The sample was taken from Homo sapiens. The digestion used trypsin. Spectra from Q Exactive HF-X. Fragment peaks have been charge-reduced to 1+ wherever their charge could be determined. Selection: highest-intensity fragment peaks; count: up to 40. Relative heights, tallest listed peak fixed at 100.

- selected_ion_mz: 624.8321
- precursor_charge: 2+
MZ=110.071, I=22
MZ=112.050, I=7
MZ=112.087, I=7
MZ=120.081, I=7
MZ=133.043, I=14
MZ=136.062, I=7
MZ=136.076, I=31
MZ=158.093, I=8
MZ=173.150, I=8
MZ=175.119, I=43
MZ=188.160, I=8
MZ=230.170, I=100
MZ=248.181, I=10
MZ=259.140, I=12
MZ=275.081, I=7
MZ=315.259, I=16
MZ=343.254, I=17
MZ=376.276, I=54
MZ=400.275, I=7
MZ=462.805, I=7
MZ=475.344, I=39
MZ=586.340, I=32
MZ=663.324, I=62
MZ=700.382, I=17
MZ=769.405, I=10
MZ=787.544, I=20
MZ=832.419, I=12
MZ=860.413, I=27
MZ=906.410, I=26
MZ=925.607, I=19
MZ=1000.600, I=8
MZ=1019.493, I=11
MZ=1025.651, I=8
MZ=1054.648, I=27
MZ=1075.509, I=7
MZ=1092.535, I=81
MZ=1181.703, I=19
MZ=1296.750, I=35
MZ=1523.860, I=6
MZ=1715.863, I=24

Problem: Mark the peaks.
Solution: y1+ +R = 175.119, y6+ = 663.324, y9+ +GAD = 906.410, b1+ +(tmt)-L = 343.254, b2+ +G = 400.275, b4+ +AD = 586.340, b6+ +GG = 700.382, b7+ +C(cam) = 860.413, y1-NH3+ = 158.093, y2-NH3+ = 259.140, a1+ = 315.259, a7+ = 832.419, internal GGC(cam) = 275.081, immonium R-NH3 = 112.087, immonium C(cam) = 133.043, tag ion = 230.170

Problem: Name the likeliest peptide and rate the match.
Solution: (tmt)-LGADGGC(cam)ITR
P(correct): 99%

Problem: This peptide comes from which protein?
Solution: NADH-ubiquinone oxidoreductase 75 kDa subunit, mitochondrial (NDUFS1, P28331), residues 548 to 557.

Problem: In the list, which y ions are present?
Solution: y1, y6 and y9.

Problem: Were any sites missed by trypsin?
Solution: No.

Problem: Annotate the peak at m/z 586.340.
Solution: The m/z 586.340 peak is b4+, meaning the first 4 residues (LGAD), charge 1+.